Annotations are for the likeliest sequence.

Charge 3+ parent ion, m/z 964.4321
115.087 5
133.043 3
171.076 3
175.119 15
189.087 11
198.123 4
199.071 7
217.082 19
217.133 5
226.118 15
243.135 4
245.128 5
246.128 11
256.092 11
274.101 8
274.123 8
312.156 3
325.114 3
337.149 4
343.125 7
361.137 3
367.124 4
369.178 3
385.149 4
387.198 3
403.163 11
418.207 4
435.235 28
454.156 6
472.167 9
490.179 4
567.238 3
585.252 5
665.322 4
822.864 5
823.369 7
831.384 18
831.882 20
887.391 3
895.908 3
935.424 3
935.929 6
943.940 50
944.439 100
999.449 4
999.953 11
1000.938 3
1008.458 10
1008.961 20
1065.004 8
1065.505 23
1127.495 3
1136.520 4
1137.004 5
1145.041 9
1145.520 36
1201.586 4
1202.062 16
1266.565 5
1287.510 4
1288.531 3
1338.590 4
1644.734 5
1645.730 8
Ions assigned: 175.119 is y1 | 435.235 is y3 | 665.322 is y5 | 831.384 is y12^2 | 943.940 is y14^2 | 1008.458 is y15^2 | 1065.004 is y16^2 | 217.082 is b2 | 274.101 is b3 | 361.137 is b4 | 490.179 is b5 | 418.207 is y3-NH3 | 1127.495 is y8-NH3 | 1287.510 is y9-NH3 | 1644.734 is y12-NH3 | 822.864 is y12-NH3^2 | 935.424 is y14-NH3^2 | 999.449 is y15-H2O^2 | 999.953 is y15-NH3^2 | 1136.520 is y17-NH3^2 | 199.071 is b2-H2O | 256.092 is b3-H2O | 343.125 is b4-H2O | 472.167 is b5-H2O | 585.252 is b6-H2O | 189.087 is a2 | 198.123 is int. PQ-CO | 217.133 is int. PF-CO | 226.118 is int. PQ | 243.135 is int. EL | 245.128 is int. PF | 246.128 is int. LC[Carbamidomethyl]-CO | 274.123 is int. LC[Carbamidomethyl] | 387.198 is int. RTE | 403.163 is int. ELC[Carbamidomethyl] | 133.043 is C(cam) immonium | 823.369 is y12-NH3^2 isotope | 831.882 is y12^2 isotope | 935.929 is y14-NH3^2 isotope | 944.439 is y14^2 isotope | 1008.961 is y15^2 isotope | 1645.730 is y12-NH3 isotope
Possible sequences:
1. SEGSELC[Carbamidomethyl]LEPQPFLC[Carbamidomethyl]C[Carbamidomethyl]YRTEPYR: near certain
Modifications: carbamidomethylation on C7, carbamidomethylation on C15 and carbamidomethylation on C16 | Molecular formula: C124H187N33O41S3 | Calculated mass: 2890.2724 Da | Precursor error: +0.7 ppm | Explained intensity: 76% | Bond coverage: 11 of 22 | Observed mass: 2890.274 Da | Order not shown by the fragments: S1-E2, L6-C7, P10-Q11, P12-R18, T19-E20, P21-Y22

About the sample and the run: Experimental condition: run type: standard. The method of fragmentation was HCD. Sample: chemically synthesised peptides.